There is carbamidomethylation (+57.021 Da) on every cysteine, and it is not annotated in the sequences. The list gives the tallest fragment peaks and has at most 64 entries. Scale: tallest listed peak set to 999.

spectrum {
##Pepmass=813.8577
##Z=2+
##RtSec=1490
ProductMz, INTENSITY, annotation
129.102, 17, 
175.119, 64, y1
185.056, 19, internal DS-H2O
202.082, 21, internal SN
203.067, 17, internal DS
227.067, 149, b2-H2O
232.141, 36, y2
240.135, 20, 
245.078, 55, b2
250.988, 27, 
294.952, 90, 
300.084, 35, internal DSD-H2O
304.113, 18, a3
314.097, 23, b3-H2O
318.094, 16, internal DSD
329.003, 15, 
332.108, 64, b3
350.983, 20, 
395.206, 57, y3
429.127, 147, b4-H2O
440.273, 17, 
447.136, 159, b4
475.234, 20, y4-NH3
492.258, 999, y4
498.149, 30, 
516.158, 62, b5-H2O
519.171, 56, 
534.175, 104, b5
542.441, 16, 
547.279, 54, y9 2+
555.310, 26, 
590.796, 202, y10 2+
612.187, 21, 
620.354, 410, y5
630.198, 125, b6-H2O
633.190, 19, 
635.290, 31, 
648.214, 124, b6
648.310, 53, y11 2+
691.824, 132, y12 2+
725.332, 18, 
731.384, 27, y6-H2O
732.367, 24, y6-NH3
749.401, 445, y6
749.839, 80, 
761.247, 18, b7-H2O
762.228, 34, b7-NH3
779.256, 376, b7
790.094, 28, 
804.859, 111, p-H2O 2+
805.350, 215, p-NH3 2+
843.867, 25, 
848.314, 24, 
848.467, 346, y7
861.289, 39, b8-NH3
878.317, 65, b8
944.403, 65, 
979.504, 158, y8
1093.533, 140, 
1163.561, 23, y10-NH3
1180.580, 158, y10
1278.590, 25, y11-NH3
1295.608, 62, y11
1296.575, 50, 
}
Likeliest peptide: (+42.01)-SDSDSNMVEKPYGR
Confidence in the match: 99%
Modifications: acetylation on the N-terminus
Molecular formula: C66H103N19O27S
Precursor mass error: +1.0 ppm
Share of listed intensity explained: 86%
From protein: Ankyrin repeat domain-containing protein 12 (ANKRD12, Q6UB98)
Protein positions: 15-28
Protein's organism: Homo sapiens

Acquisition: The sample comes from Homo sapiens. Fragmentation by HCD.